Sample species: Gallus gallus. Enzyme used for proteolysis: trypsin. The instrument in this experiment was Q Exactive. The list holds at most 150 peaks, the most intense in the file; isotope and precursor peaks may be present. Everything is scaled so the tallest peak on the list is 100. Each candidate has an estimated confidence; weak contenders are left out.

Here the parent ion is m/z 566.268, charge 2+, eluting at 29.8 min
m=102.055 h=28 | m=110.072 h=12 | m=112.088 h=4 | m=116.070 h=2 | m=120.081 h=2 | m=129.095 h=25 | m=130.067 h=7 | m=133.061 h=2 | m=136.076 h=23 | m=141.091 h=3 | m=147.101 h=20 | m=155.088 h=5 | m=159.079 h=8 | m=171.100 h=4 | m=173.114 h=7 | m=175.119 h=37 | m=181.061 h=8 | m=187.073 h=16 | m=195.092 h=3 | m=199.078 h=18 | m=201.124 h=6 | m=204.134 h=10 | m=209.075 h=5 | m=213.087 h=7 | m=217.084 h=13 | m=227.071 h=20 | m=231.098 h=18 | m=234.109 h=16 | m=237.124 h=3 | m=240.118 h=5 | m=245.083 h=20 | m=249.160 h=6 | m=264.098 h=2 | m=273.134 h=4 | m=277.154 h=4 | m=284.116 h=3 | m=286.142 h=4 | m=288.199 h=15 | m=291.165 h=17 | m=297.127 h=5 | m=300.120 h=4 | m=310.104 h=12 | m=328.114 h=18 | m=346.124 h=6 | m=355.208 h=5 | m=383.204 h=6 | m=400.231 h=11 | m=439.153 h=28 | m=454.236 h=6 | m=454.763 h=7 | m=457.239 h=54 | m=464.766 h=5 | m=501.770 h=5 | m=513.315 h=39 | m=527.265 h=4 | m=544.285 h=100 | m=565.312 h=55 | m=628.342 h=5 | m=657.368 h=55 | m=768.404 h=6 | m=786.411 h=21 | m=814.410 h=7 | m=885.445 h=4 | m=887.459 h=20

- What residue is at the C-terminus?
  R (arginine).

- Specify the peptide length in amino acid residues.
  10 residues.

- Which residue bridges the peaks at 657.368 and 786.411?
  Spacing 129.043 -> glutamate (E), residue mass 129.043.

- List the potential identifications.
  1) EDTELSGPQR (confident)

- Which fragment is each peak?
  102.055: a1, 112.088: imm(R-NH3), 175.119: y1, 201.124: LS internal, 213.087: TE-H2O internal, 217.084: a2, 231.098: TE internal, 328.114: b3-H2O, 346.124: b3, 383.204: y3-NH3, 400.231: y3, 544.285: y5, 657.368: y6, 768.404: y7-H2O, 786.411: y7, 887.459: y8

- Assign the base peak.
  Peak m/z 544.285 -> y5: the last 5 residues (SGPQR), charge 1+.